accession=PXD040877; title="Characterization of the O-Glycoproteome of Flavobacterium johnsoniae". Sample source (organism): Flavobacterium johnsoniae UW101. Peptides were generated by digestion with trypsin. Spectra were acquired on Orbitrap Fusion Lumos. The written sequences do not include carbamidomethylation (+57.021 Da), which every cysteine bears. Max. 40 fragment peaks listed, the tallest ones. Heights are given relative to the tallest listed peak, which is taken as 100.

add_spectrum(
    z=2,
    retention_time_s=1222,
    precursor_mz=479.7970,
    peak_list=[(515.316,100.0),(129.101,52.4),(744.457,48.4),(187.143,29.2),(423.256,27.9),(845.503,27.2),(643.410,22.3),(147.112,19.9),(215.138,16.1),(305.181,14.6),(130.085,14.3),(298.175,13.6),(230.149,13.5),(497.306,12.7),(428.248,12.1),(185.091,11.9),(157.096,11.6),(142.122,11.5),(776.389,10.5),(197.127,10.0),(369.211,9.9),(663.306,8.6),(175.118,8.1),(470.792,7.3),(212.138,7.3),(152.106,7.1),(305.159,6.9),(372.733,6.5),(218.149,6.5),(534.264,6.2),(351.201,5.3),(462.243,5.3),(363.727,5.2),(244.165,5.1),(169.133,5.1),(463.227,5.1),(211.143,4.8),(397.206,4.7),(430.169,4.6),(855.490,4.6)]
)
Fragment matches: {"147.112": "y1+", "218.149": "y2+", "305.181": "y3+", "515.316": "y5+", "643.410": "y6+", "744.457": "y7+", "372.733": "y7++", "845.503": "y8+", "423.256": "y8++", "215.138": "b2+", "129.101": "y1-H2O+", "130.085": "y1-NH3+", "497.306": "y5-H2O+", "363.727": "y7-H2O++", "197.127": "b2-H2O+", "298.175": "b3-H2O+", "187.143": "a2+", "470.792": "parent-H2O++", "211.143": "PL internal", "212.138": "TK-H2O internal", "230.149": "TK internal", "369.211": "PLSA internal", "428.248": "TTKP internal"}
Peptide: LTTKPLSAK
Conf.: very high, 99%
PTMs: none
Elemental formula: C43H79N11O13
Calculated mass: 957.5859 Da
Mass error: -6.7 ppm
Backbone bonds with an ion: 7 of 8
Organism: Flavobacterium johnsoniae
Neutral mass: 957.579 Da
Order not shown by the fragments: P5-L6